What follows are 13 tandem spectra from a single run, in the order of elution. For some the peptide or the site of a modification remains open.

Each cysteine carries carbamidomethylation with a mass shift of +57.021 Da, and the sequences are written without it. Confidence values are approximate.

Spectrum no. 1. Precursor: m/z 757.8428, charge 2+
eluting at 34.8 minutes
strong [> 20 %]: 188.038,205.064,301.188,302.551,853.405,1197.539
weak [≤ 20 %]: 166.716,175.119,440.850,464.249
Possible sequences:
* GM(ox)IGSAESSTNYPGK, highly likely, 90%
From protein: Uncharacterized protein C5H10.03 (KK1_032189, A0A151RUM8)
Location: 283-297
Neutral mass: 1513.671 Da
Order taken from the database: G1-M2, G4-E7, S8-N11, P13-K15
Matched peaks: b2 (205.064), y3 (301.188), y4 (464.249), y8 (853.405), y12 (1197.539)

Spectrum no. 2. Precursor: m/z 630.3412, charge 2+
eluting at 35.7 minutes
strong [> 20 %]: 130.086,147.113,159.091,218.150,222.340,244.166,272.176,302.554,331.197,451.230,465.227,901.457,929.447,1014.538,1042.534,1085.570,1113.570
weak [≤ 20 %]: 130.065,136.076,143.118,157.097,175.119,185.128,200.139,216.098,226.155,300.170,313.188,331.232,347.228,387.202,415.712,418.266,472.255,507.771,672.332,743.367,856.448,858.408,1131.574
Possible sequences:
* KREEEWALAK, almost certain, 99%
From protein: 60S ribosomal protein L7-4 (KK1_034134, A0A151RP55)
Location: 18-27
Neutral mass: 1258.668 Da
Order taken from the database: R2-E5
Matched peaks: y1-NH3 (130.086), y1 (147.113), immonium W (159.091), AL internal (185.128), y2-H2O (200.139), y2 (218.150), y3 (331.232), b7++ (465.227), b5 (672.332), b6 (858.408), a7 (901.457), b7 (929.447), a8 (1014.538), b8 (1042.534), a9 (1085.570), b9 (1113.570), y9 (1131.574)

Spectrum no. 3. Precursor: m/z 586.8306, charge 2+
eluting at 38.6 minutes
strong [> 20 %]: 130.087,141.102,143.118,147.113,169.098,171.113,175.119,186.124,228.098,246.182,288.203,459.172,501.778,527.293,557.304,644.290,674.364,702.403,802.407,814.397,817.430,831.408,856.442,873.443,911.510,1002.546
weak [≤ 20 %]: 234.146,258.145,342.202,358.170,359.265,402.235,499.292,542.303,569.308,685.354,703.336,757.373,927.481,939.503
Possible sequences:
* AVGKDDVEIVK, almost certain, 99%
From protein: Insulin-degrading enzyme (KK1_009741, A0A151TU43)
Location: 2-12
Neutral mass: 1171.647 Da
Order taken from the database: A1-V2, G3-K4, D6-V7
Matched peaks: y1-NH3 (130.087), a2 (143.118), y1 (147.113), b2 (171.113), GK internal (186.124), y2 (246.182), VEI internal (342.202), y3 (359.265), DDVE internal (459.172), y9++ (501.778), y10-H2O++ (542.303), b7 (685.354), y6 (702.403), b8 (814.397), y7 (817.430), b9 (927.481), y9 (1002.546)

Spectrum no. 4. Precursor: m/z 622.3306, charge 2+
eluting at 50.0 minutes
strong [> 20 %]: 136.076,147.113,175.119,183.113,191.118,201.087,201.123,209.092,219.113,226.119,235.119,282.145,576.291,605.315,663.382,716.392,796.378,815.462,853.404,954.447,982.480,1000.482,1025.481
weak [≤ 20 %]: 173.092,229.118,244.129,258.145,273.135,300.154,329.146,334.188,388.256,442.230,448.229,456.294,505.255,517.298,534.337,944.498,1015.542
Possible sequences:
* EVAEVAQELQK, almost certain, 99%
Neutral mass: 1242.647 Da
Order taken from the database: E1-V2, A6-Q7, L9-Q10
Matched peaks: y1 (147.113), a2 (201.123), b2 (229.118), y2-NH3 (258.145), b3-H2O (282.145), b3 (300.154), AQE internal (329.146), y3 (388.256), AQEL internal (442.230), y4 (517.298), y6 (716.392), y7 (815.462), y8 (944.498), y9 (1015.542)
Probably co-isolated: AFATGGYAAMQR (2+, m/z 622.30): y1 (175.119), b2 (219.113), y4 (505.255), y5 (576.291), y7 (796.378), y8 (853.404), y9 (954.447), y10 (1025.481)

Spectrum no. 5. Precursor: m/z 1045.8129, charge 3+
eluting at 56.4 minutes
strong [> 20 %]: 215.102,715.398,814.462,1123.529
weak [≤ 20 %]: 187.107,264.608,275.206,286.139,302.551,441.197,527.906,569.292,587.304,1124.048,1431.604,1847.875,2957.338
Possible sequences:
* VDATSSSENPSAAASTDQNEEMVVPEVDKK, about even, 60%
Neutral mass: 3134.417 Da
Matched peaks: a2 (187.107), b2 (215.102), y2 (275.206), b3 (286.139), PEVD internal (441.197), PEVDK internal (569.292), y10++ (587.304), y6 (715.398), y7 (814.462), y16 (1847.875)

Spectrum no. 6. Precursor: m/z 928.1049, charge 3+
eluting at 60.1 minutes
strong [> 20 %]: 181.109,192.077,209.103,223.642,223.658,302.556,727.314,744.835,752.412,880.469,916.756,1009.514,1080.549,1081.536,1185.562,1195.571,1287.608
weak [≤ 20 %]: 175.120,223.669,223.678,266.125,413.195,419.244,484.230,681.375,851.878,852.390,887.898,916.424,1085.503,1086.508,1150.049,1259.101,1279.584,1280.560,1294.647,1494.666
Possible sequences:
* AHGFAHRPGSPEEDVDAEQAYVIMR, almost certain, 99%
From protein: Carboxymethylenebutenolidase homolog (KK1_036764, A0A151RH13)
Location: 92-116
Neutral mass: 2781.293 Da
Order taken from the database: A1-H2, H6-D14, Y21-V22, I23-M24
Matched peaks: y1 (175.120), a2 (181.109), b2 (209.103), b3 (266.125), b4 (413.195), y3 (419.244), b5 (484.230), y5 (681.375), b14++ (744.835), y6 (752.412), b16++ (851.878), y7 (880.469), y8 (1009.514), y9 (1080.549), y20++ (1150.049), y21++ (1185.562), y10 (1195.571), y22++ (1259.101), y23++ (1287.608), y11 (1294.647)

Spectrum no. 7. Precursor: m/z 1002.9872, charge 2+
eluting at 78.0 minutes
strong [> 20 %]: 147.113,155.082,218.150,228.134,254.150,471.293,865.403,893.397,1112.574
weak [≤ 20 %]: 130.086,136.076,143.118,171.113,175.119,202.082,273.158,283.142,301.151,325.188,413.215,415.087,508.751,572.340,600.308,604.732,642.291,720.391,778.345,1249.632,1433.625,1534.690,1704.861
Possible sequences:
* GIGFYSMHPGWAETPGVAK, highly likely, 90%
From protein: Dehydrogenase/reductase SDR family member 12 (KK1_016544, A0A151T4P7)
Location: 235-253
Neutral mass: 2003.960 Da
Order taken from the database: G1-I2, F4-M7, P9-E13, P15-V17
Matched peaks: y1-NH3 (130.086), immonium Y (136.076), a2 (143.118), y1 (147.113), PG internal (155.082), b2 (171.113), y2 (218.150), b3 (228.134), PGV internal (254.150), PGVA internal (325.188), y5 (471.293), y6 (572.340), PGWAET internal (642.291), a8 (865.403), b8 (893.397), y11 (1112.574), y12 (1249.632), b13 (1433.625), b14 (1534.690)

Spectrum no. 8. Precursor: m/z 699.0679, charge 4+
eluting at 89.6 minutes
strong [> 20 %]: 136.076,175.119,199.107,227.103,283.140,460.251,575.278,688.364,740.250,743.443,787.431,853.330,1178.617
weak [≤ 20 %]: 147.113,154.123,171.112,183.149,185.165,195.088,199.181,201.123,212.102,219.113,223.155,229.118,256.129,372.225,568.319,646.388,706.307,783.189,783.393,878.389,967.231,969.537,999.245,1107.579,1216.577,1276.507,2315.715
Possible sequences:
* GHDDEGELFEFKTDEEQVIDGLDR, highly likely, 90%
From protein: peptidylprolyl isomerase (KK1_022940, A0A151T0E7)
Location: 314-337
Neutral mass: 2792.242 Da
Order taken from the database: G1-H2, D3-E7, F9-F11, K12-Q17, G21-D23
Matched peaks: GL internal (171.112), y1 (175.119), b2 (195.088), ID-CO internal (201.123), ID internal (229.118), y4 (460.251), y5 (575.278), y6 (688.364), b7 (740.250), y7 (787.431), b8 (853.330), b11 (1276.507)

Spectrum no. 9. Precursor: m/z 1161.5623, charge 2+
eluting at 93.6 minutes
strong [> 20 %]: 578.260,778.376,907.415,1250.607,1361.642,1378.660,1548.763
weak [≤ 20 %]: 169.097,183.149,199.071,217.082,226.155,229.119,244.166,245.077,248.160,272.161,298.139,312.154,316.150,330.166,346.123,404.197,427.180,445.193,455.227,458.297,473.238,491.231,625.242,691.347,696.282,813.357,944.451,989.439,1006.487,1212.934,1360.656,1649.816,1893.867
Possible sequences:
* VSEIDETGIQPFVESLSSCPK, almost certain, 99%
From protein: Aldehyde dehydrogenase (KK1_001718, A0A151SKZ4)
Location: 59-79
Neutral mass: 2321.110 Da
Order taken from the database: V1-E3, D5-E6, G8-I9, P11-F12, P20-K21
Matched peaks: b2-H2O (169.097), SE-H2O internal (199.071), SE internal (217.082), y2-H2O (226.155), ID internal (229.119), y2 (244.166), DE internal (245.077), TGI internal (272.161), b3-H2O (298.139), SEI-H2O internal (312.154), b3 (316.150), SEI internal (330.166), DET internal (346.123), y3 (404.197), SEID internal (445.193), PFVE internal (473.238), y4 (491.231), y5 (578.260), y6 (691.347), y7 (778.376), b8-H2O (813.357), y8 (907.415), b9 (944.451), y9 (1006.487), y11 (1250.607), y12-H2O (1360.656), y12-NH3 (1361.642), y12 (1378.660), y14 (1548.763), y15 (1649.816), y17 (1893.867)

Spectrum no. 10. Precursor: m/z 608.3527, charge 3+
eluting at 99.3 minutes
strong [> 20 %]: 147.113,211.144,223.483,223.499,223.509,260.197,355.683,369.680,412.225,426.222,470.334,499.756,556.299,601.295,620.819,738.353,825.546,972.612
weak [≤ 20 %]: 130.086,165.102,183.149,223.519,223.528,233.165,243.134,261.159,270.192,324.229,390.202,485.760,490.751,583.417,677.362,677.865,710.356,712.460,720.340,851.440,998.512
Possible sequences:
* IRDTDHLFLELPLLK, almost certain, 99%
From protein: methionine--tRNA ligase (KK1_021634, A0A151TLV7)
Location: 198-212
Neutral mass: 1822.036 Da
Order taken from the database: I1-R2, D3-D5, P12-L13
Matched peaks: y1-NH3 (130.086), y1 (147.113), LP-CO internal (183.149), LP internal (211.144), LF-CO internal (233.165), LE internal (243.134), y2 (260.197), LF internal (261.159), b2 (270.192), LPL internal (324.229), b6++ (369.680), FLE internal (390.202), b7++ (426.222), y4 (470.334), b8-H2O++ (490.751), b8++ (499.756), b9++ (556.299), y5 (583.417), b5 (601.295), b10++ (620.819), b11++ (677.362), b11++ M+1 (677.865), a6 (710.356), y6 (712.460), b6-H2O (720.340), b6 (738.353), y7 (825.546), b7 (851.440), y8 (972.612), b8 (998.512)

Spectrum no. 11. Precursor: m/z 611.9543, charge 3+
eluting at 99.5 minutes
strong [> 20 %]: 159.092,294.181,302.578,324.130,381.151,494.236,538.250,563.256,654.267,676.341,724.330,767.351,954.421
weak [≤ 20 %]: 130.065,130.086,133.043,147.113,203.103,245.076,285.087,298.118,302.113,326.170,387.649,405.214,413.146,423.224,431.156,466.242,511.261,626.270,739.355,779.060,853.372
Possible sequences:
* DAHGLCILTEWDEFK, almost certain, 99%
From protein: UDP-glucose 6-dehydrogenase (KK1_019333, A0A151TCG2)
Location: 334-348
Neutral mass: 1832.841 Da
Order taken from the database: D1-H3
Matched peaks: y1-NH3 (130.086), immonium C(cam) (133.043), y1 (147.113), immonium W (159.092), DE internal (245.076), y2 (294.181), WD internal (302.113), b3 (324.130), b4 (381.151), y3-H2O (405.214), EWD-H2O internal (413.146), y3 (423.224), EWD internal (431.156), a5 (466.242), b5 (494.236), y4 (538.250), a6 (626.270), b6 (654.267), y5 (724.330), a7 (739.355), b7 (767.351), y6 (853.372), y7 (954.421)

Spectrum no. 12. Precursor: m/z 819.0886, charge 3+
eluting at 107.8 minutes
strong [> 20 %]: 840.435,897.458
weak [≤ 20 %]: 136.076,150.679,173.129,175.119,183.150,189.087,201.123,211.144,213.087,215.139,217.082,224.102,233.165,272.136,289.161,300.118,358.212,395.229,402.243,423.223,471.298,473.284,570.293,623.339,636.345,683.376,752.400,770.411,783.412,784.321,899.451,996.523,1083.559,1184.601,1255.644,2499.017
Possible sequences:
* ISPDPIFLTSEATSVGGFYAINR, almost certain, 99%
Neutral mass: 2454.244 Da
Order taken from the database: I1-S2, P3-I6, L8-E11
Matched peaks: immonium Y (136.076), a2 (173.129), y1 (175.119), PI-CO internal (183.150), TS internal (189.087), b2 (201.123), PI internal (211.144), PD internal (213.087), LT internal (215.139), SE internal (217.082), y2-NH3 (272.136), y2 (289.161), SPD internal (300.118), PIF internal (358.212), y3 (402.243), PDPI internal (423.223), PIFL internal (471.298), y4 (473.284), PDPIF internal (570.293), b6 (623.339), y5 (636.345), PDPIFL internal (683.376), b7-H2O (752.400), b7 (770.411), y6 (783.412), y7 (840.435), y8 (897.458), y9 (996.523), y10 (1083.559), y11 (1184.601), y12 (1255.644)

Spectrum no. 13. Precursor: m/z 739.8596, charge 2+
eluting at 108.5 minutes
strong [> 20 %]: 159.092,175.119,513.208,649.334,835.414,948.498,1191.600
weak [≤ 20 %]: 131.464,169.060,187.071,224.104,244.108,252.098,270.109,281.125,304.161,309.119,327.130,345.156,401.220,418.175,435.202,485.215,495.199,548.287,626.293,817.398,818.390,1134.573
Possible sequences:
* EGTGWLWTIMER, almost certain, 99%
From protein: NADH dehydrogenase [ubiquinone] flavoprotein 1, mitochondrial (KK1_041743, A0A151R3L1)
Location: 406-417
Neutral mass: 1477.705 Da
Order taken from the database: E1-G2
Matched peaks: immonium W (159.092), b2-H2O (169.060), y1 (175.119), b2 (187.071), GW internal (244.108), b3-H2O (270.109), y2 (304.161), b4-H2O (327.130), TGW internal (345.156), LWT internal (401.220), y3-NH3 (418.175), y3 (435.202), b5-H2O (513.208), y4 (548.287), b6-H2O (626.293), y5 (649.334), y6-H2O (817.398), y6-NH3 (818.390), y6 (835.414), y7 (948.498), y8 (1134.573), y9 (1191.600)

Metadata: Species: Cajanus cajan. Recorded for this sample: material: leaf. Proteolysis was carried out with trypsin. Instrument | Q Exactive HF.